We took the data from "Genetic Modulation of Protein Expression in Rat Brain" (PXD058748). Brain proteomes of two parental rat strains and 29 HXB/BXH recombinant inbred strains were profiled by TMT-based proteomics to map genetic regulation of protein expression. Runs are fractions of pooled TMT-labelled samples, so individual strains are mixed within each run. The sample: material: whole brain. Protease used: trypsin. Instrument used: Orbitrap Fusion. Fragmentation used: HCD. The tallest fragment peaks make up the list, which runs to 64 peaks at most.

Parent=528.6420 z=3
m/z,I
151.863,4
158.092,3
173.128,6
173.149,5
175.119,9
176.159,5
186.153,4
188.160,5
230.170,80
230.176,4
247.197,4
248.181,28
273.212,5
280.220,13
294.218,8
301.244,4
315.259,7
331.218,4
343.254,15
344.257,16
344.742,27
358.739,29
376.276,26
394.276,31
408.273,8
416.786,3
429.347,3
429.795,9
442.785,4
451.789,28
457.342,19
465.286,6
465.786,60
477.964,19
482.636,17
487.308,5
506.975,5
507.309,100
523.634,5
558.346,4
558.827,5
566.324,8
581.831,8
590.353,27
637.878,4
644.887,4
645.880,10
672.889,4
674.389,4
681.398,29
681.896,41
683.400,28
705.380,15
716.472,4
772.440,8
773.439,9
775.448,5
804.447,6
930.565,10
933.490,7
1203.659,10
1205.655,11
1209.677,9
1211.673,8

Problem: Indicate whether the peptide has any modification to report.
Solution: Yes, it has a TMT 6/10/11-plex tag on the N-terminus, a TMT 6/10/11-plex tag on K1, oxidation on M5 and a TMT 6/10/11-plex tag on K7.

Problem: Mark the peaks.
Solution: y1 +K(+229.16) at 376.28; b1²⁺ +(+229.16)-K(+229.16) at 294.22; b2 +E at 716.47; b2²⁺ at 358.74; b3²⁺ +V at 408.27; b4 +D at 930.57; b4²⁺ at 465.79; y3-CH4SO at 590.35; y4-CH4SO at 705.38; y5-CH4SO at 804.45; y6-CH4SO at 933.49; precursor-CH4SO³⁺ at 507.31; tag ion at 230.17

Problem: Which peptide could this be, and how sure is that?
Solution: (+229.16)-K(+229.16)EVDM(+15.99)MK(+229.16)
Probability: 0.95

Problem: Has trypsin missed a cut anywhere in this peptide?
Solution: The sequence shows 1: after K1.

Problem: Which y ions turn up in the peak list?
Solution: y1.

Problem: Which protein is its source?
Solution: N(G),N(G)-dimethylarginine dimethylaminohydrolase 1 (Ddah1, O08557), residues 100 to 106.